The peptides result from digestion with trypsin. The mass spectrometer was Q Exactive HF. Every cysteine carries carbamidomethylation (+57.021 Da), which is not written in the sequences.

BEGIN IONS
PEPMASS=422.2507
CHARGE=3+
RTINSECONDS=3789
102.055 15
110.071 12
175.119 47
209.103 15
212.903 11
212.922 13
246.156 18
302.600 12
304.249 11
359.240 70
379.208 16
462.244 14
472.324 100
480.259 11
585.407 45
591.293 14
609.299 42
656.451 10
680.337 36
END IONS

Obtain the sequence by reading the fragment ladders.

The precursor sits at m/z 422.2507 with charge 3+, so the neutral mass is 1263.730 Da.

With water plus a proton (19.018) as the starting point, the y ladder from the C-terminus reads:
y1 175.119: +156.101 = R
y2 246.156: +71.037 = A
y3 359.240: +113.084 = L/I
y4 472.324: +113.084 = L/I
y5 585.407: +113.083 = L/I
y6 656.451: +71.044 = A
Difference between MH+ and the last y ion: 608.29 = a gap (residues unknown)

The b ladder begins at 1.007 (a proton) and is read from the N-terminus:
b2 209.103: +208.096 = a gap consistent with A + H
b4 379.208: +170.105 = a gap consistent with A + V, or G + L/I
b5 480.259: +101.051 = T
b6 609.299: +129.040 = E
b7 680.337: +71.038 = A

These singly charged ions give only part of the sequence: (208.096 Da)(170.105 Da)TEALLLAR. I and L are not distinguished.

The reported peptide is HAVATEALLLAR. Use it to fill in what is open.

208.096: HA, 208.096 by calculation
170.105: VA, 170.106 by calculation
Its calculated mass is 1263.730 Da, and the precursor gives 1263.730.

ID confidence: very strong
Peak annotations: 175.119 is y1 +R; 246.156 is y2 +A; 359.240 is y3 +L; 472.324 is y4 +L; 585.407 is y5 +L; 656.451 is y6 +A; 209.103 is b2 +HA; 379.208 is b4 +VA; 480.259 is b5 +T; 609.299 is b6 +E; 680.337 is b7 +A; 462.244 is b5-H2O; 591.293 is b6-H2O; 102.055 is Imm-E; 110.071 is Imm-H